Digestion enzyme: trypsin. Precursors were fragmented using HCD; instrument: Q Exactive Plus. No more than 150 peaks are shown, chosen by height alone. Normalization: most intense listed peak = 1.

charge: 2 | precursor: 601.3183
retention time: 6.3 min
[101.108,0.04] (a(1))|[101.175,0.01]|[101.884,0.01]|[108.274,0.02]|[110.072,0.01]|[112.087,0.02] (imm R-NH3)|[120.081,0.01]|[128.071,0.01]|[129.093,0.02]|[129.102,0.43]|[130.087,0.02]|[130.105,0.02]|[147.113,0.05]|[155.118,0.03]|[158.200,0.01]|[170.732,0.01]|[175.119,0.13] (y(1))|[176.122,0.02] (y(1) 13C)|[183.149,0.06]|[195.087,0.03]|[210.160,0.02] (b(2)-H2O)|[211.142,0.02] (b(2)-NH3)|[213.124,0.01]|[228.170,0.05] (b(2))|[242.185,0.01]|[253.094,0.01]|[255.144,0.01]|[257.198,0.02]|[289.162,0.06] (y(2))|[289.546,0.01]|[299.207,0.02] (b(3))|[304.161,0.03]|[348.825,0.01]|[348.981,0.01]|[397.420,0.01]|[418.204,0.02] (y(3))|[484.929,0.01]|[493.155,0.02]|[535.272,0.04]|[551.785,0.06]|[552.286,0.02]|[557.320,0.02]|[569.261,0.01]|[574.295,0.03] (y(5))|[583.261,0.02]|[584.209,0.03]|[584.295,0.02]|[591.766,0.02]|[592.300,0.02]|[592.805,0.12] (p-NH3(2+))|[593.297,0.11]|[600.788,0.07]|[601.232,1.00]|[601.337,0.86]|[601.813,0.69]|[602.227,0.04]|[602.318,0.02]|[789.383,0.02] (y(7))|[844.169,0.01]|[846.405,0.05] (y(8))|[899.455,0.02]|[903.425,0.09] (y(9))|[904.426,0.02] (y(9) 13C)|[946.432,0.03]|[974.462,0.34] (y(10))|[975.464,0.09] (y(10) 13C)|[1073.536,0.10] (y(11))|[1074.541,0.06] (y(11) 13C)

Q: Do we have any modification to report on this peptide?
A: No, nothing to report.

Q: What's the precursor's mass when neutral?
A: Multiplying (m/z − 1.00728) by 2 gives a neutral mass of 1200.622 Da.

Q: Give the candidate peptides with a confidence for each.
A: KVAGGSQGVENR
Probability correct: 0.99
Next best: none

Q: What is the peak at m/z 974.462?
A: m/z 974.462 corresponds to y(10), i.e. the last 10 residues (AGGSQGVENR), charge 1+.

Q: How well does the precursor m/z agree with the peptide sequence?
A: m/z calculated: 601.3178. Resulting error: +0.8 ppm.

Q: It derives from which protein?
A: MBD domain-containing protein (AXG93_2253s1100, A0A176VS78), residues 329 to 340.